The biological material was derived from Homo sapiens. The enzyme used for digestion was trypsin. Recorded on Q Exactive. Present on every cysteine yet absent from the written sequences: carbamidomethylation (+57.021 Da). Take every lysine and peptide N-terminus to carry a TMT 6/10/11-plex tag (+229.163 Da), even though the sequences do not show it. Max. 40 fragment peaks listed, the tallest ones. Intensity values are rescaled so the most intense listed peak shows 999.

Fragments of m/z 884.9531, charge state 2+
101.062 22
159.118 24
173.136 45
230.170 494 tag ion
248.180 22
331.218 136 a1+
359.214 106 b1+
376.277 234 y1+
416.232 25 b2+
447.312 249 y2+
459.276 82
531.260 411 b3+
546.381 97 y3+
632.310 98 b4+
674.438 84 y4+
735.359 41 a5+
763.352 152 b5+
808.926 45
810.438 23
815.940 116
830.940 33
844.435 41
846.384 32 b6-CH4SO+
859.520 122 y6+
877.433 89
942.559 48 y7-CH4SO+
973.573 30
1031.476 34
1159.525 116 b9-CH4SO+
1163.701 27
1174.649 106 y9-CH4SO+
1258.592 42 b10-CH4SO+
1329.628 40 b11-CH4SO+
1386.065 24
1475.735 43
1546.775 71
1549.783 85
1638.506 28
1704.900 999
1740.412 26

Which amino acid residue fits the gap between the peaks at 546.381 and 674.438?
The separation is 128.057, consistent with glutamine (Q) at residue mass 128.059.

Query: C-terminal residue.
That is lysine (K).

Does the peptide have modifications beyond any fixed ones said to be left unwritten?
Yes (oxidation on M6).

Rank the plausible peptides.
EGDTMM[Oxidation]GQQVAK - 0.95

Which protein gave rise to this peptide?
Prostaglandin reductase 1 (PTGR1, Q14914), residues 59 to 70.

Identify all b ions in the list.
b1, b2, b3, b4 and b5.